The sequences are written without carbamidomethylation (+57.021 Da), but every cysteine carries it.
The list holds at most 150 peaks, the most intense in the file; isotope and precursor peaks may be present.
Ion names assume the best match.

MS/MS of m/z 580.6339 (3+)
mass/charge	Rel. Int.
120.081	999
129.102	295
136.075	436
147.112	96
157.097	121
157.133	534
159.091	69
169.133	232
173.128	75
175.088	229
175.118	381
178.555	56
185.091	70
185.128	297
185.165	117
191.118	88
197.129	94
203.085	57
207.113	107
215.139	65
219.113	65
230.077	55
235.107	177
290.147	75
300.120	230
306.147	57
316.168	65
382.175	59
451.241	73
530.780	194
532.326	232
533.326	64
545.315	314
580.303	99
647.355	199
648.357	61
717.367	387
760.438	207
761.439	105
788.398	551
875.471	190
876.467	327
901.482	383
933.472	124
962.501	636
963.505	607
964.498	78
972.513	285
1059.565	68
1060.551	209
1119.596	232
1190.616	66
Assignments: F immonium 120.081 | Y immonium 136.075 | a2 157.133 | MA-CO internal 175.088 | y1 175.118 | b2 185.128 | AF-CO internal 191.118 | MA internal 203.085 | AY-CO internal 207.113 | AF internal 219.113 | AY internal 235.107 | AFA internal 290.147 | b3 316.168 | YAF internal 382.175 | y8^2 451.241 | y6 717.367 | y7 788.398 | y8 901.482 | y9 972.513 | y10 1119.596 | y11 1190.616
Candidate: ALMAYAFALAGNQDKR (99%)
Modifications: none; Elemental formula: C77H122N22O22S; Monoisotopic mass: 1738.8825 Da; Error: -1.5 ppm; Bond coverage: 9 of 15; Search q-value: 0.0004; Neutral mass: 1738.880 Da; Order not fixed by the main ion series: A1-L2, A4-Y5, G11-K15

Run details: The enzyme used for digestion was trypsin. Spectra were acquired on Q Exactive Plus.